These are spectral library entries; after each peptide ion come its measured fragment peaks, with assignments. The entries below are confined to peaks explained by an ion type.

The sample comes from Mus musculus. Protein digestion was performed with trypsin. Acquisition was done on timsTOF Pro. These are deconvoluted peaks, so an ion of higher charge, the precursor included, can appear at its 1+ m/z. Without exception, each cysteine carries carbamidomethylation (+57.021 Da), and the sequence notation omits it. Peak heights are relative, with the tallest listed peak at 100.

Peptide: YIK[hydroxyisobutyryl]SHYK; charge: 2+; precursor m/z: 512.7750
(1024.547,100) parent
(878.436,3) b6
(861.482,11) y6
(748.398,44) y5
(730.386,3) y5-H2O
(715.381,2) b5
(534.268,10) y4
(491.287,2) b3
(277.157,2) b2
(249.160,1) a2
Chance of being right: 0.90